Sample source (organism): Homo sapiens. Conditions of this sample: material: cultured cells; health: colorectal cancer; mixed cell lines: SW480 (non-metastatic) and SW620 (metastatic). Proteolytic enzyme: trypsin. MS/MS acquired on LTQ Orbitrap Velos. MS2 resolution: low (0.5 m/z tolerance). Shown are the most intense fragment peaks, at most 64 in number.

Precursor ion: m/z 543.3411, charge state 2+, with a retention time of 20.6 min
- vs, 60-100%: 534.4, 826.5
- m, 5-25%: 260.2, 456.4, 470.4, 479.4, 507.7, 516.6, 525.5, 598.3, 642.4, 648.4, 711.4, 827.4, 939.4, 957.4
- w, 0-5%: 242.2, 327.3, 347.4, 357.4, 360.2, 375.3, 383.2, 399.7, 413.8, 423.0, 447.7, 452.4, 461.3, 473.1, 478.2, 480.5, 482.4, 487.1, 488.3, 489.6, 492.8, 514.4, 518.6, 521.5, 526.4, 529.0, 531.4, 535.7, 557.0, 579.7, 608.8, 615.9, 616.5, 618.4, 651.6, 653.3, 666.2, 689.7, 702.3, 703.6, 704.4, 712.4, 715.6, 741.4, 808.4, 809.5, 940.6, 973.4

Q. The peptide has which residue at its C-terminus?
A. The residue is lysine (K).

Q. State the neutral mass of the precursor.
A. 1084.668 Da = 2 × (m/z − 1.00728).

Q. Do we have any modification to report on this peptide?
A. No, there is none to report.

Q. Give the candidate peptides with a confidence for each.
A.
1. RALEKIDLK [very strong]

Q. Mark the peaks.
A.
y(2)-H2O: 242.2
y(2): 260.2
y(3): 375.3
y(4): 488.3
p-H2O^2: 534.4
b(5): 598.3
y(5): 616.5
b(6): 711.4
b(6) iso1: 712.4
b(7)-H2O: 808.4
b(7): 826.5
b(7) iso1: 827.4
b(8): 939.4
b(8) iso1: 940.6

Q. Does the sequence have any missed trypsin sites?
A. The peptide has 2, after R1 and K5.